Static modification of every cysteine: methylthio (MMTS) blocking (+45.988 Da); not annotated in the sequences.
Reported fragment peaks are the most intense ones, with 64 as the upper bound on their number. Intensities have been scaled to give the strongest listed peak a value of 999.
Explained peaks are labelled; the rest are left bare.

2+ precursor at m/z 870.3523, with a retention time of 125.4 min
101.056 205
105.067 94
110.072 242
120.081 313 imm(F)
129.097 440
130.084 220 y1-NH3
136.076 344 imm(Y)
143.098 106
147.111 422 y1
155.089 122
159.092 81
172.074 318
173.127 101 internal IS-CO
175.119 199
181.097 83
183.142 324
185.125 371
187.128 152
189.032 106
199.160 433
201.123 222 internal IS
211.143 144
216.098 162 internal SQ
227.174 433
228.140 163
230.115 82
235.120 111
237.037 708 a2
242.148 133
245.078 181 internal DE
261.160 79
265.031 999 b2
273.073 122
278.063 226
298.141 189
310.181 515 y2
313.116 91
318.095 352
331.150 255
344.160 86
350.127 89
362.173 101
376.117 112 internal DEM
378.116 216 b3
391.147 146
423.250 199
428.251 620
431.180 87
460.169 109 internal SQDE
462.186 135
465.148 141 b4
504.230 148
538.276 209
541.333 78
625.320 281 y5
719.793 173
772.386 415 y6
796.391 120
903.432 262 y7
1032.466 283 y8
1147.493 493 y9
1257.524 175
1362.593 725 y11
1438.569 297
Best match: DCISQDEMFSDIYK
Chance of being right: 99%
Competing matches: -
Elemental formula: C73H110N16O27S3
Precursor mass error: +0.7 ppm
Intensity explained: 46%
Cleavages seen: 10 of 13
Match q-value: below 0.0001
Source protein: Translationally-controlled tumor protein homolog (TPT1, P43347)
Residues: 6-19
Species: Gallus gallus
Residues whose order the peaks leave open: D1-C2, S10-I12

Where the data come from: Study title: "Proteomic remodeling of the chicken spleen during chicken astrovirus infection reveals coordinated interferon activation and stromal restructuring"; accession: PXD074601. The sample analysed here came from Gallus gallus. Conditions of this sample: strain: specific-pathogen-free White Leghorn; material: spleen; time: 4 days post-infection. Digested with trypsin. Data acquired on Q Exactive.